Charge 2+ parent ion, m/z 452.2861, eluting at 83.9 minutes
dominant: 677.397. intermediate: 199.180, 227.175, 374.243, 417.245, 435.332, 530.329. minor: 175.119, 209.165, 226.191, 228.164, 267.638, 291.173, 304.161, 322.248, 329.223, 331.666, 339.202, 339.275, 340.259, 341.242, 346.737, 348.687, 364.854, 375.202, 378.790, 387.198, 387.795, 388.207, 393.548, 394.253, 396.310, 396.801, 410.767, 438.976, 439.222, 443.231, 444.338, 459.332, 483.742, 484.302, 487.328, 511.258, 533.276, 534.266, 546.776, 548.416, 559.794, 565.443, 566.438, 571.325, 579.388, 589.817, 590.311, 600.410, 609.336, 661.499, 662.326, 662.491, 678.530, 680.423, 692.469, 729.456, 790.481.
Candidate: LLFLIER
ID confidence: uncertain, 50%
Lower-ranked matches: LIFLLER, uncertain, 50%
I/L variants: identical fragment masses.
Neutral mass: 902.558 Da
Assigned peaks, taking the likeliest candidate: 175.12 [y1], 199.18 [a2], 209.17 [b2-H2O], 227.18 [b2], 304.16 [y2], 339.20 [y5(2+)], 374.24 [b3], 417.25 [y3], 459.33 [a4], 487.33 [b4], 530.33 [y4], 600.41 [b5], 677.40 [y5], 729.46 [b6], 790.48 [y6]

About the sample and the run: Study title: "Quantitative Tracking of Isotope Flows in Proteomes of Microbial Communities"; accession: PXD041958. The sample: organism: acid mine drainage microbial community; material: biofilm; time: time point 0; setting: laboratory bioreactor, 40 °C, aerobic. The peptides result from digestion with trypsin. Acquisition: CID on LTQ Orbitrap Velos.